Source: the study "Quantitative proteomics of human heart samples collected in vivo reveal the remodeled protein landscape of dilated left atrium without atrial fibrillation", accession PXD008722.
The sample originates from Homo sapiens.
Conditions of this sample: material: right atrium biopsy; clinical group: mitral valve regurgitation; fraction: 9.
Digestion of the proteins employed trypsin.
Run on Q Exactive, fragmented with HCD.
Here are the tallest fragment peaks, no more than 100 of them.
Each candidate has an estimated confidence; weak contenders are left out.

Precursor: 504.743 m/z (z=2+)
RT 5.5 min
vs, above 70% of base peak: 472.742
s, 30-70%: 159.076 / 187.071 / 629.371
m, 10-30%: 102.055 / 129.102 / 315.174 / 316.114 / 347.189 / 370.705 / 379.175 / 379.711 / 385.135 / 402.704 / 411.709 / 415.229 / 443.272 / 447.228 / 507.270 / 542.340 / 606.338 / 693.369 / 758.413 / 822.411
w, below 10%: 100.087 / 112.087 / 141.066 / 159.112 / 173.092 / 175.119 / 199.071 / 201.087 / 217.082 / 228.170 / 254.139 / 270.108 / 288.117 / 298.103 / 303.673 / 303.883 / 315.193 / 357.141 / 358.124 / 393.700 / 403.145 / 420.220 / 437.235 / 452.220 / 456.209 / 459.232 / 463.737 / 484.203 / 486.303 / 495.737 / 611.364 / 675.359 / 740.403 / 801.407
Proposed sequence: N[+0.9840]AESVKGM[+15.9949]R [confident, 99%]
Modifications: deamidation on N1 and oxidation on M8 | Molecular formula: C39H69N13O16S | Calculated mass: 1007.4706 Da | Intensity explained: 86% | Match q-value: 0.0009
Matched peaks: 102.055 (immonium E), 112.087 (immonium R-17), 159.076 (a2), 173.092 (internal AE-28), 175.119 (y1), 187.071 (b2), 199.071 (internal ES-18), 201.087 (internal AE), 217.082 (internal ES), 228.170 (internal VK), 254.139 (y4^2), 288.117 (a3), 298.103 (b3-18), 303.673 (y5^2), 316.114 (b3), 347.189 (y6^2), 379.175 (y3), 379.711 (y7-64^2), 385.135 (b4-18), 402.704 (y7-18^2), 403.145 (b4), 411.709 (y7^2), 415.229 (y8-64^2), 443.272 (y4-64), 447.228 (y8^2), 472.742 (prec-64^2), 484.203 (b5-18), 495.737 (prec-18^2), 507.270 (y4), 542.340 (y5-64), 606.338 (y5), 629.371 (y6-64), 675.359 (y6-18), 693.369 (y6), 758.413 (y7-64), 822.411 (y7)